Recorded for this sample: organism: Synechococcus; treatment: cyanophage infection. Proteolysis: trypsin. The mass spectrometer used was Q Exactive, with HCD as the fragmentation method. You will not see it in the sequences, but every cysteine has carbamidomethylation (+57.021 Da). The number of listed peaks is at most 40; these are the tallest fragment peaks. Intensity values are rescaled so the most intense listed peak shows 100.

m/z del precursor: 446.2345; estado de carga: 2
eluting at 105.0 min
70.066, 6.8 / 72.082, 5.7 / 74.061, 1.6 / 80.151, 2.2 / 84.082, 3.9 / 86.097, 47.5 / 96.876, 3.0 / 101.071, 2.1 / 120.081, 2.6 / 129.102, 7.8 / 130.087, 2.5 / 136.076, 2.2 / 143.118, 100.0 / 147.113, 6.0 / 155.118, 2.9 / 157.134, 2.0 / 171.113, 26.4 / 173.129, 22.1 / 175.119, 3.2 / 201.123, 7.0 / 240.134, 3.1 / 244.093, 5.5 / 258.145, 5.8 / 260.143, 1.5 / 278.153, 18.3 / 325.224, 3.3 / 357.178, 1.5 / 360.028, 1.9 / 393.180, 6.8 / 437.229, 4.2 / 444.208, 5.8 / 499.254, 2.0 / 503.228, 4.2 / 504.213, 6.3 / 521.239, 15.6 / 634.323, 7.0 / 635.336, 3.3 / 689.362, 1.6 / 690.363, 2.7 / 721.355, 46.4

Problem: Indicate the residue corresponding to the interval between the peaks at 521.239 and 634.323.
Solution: Between the peaks lies a gap of 113.084, matching leucine or isoleucine (L/I), for which the residue mass is 113.084.

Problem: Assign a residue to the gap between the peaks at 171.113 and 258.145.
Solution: Gap 87.032: serine (S), residue mass 87.032.

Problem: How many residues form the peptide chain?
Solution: Peptide length = 8 residues.

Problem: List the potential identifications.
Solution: GLSIQDMK
Confidence: 0.99

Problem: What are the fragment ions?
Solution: imm K-NH3 at 84.08; imm L/I at 86.10; imm Q at 101.07; y(1)-H2O at 129.10; y(1)-NH3 at 130.09; a(2) at 143.12; y(1) at 147.11; b(2) at 171.11; internal-LS-CO at 173.13; internal-LS at 201.12; b(3)-H2O at 240.13; internal-QD at 244.09; b(3) at 258.15; y(2)-H2O at 260.14; y(2) at 278.15; internal-IQD at 357.18; y(3) at 393.18; p-H2O 2+ at 437.23; internal-SIQD at 444.21; y(4)-H2O at 503.23; y(4)-NH3 at 504.21; y(4) at 521.24; y(5) at 634.32; y(6) at 721.36

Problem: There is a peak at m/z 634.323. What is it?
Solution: The m/z 634.323 peak is y(5), meaning the last 5 residues (IQDMK), charge 1+.

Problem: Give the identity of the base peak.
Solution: m/z 143.118 is labelled a(2), which refers to the first 2 residues (GL), charge 1+, minus CO.